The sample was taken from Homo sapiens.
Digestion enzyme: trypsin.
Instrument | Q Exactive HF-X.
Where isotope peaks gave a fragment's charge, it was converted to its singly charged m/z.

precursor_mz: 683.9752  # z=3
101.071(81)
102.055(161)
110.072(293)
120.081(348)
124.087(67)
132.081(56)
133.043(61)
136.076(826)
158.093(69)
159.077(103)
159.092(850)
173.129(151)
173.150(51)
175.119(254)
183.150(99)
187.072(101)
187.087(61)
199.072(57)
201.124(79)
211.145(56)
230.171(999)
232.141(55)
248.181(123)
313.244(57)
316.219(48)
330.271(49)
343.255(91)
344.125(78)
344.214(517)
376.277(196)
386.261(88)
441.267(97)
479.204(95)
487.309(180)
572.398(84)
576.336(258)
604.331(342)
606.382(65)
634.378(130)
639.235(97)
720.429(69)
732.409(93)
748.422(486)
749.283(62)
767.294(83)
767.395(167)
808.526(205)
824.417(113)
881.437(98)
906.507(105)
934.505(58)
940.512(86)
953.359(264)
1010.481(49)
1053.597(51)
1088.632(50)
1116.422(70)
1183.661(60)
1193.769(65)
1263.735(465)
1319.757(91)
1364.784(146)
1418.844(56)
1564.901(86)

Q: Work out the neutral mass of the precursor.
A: Subtract 1.00728 from the m/z and multiply the result by 3: 2048.904 Da.

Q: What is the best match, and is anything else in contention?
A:
* (+229.16)-LGSFNWYGEQC(+57.02)SC(+57.02)GR, probability 99%

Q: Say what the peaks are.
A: 101.071 (Imm-Q), 102.055 (Imm-E), 120.081 (Imm-F), 133.043 (Imm-C(cam)), 136.076 (Imm-Y), 158.093 (y(1)-17), 159.092 (Imm-W), 175.119 (y(1)), 230.171 (whole tag), 232.141 (y(2)), 343.255 (b(1)), 479.204 (y(4)), 487.309 (b(3)), 606.382 (a(4)), 634.378 (b(4)), 639.235 (y(5)), 720.429 (a(5)), 748.422 (b(5)), 749.283 (y(6)-18), 767.294 (y(6)), 906.507 (a(6)), 934.505 (b(6)), 953.359 (y(8)), 1116.422 (y(9))

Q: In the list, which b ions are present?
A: b1, b3, b4, b5 and b6.

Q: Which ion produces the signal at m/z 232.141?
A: Identity of m/z 232.141: y(2) - the last 2 residues (GR), charge 1+.

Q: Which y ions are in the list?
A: y1, y2, y4, y5, y6, y8 and y9.